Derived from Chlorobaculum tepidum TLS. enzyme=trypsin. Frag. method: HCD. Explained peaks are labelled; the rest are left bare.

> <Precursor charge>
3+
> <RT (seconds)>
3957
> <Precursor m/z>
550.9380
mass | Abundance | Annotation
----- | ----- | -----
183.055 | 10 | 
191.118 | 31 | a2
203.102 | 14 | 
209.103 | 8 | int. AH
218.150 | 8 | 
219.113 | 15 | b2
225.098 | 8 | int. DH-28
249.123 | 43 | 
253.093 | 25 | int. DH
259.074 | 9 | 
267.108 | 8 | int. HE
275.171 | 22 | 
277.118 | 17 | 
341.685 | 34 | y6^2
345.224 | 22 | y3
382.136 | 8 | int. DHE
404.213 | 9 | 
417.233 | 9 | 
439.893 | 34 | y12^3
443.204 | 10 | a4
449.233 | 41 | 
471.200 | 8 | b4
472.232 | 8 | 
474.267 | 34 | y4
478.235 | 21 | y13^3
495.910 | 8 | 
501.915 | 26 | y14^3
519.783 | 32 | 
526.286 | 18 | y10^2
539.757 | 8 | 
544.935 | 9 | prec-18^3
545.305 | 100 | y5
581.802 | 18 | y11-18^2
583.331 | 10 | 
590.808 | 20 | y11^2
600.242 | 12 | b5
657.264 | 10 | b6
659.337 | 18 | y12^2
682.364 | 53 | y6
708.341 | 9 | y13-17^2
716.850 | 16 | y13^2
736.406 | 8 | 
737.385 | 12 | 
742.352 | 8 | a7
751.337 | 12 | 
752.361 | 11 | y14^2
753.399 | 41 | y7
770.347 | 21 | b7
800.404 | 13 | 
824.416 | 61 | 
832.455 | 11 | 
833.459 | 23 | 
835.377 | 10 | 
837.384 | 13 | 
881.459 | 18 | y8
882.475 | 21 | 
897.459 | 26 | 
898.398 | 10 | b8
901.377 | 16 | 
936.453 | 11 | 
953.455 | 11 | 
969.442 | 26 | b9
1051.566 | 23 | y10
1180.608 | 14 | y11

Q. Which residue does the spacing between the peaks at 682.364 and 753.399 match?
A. Peak-to-peak difference 71.035; matches alanine (A), residue mass 71.037.

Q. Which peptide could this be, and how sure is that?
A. FADHEGLQAHAEAVR (confidence 99%)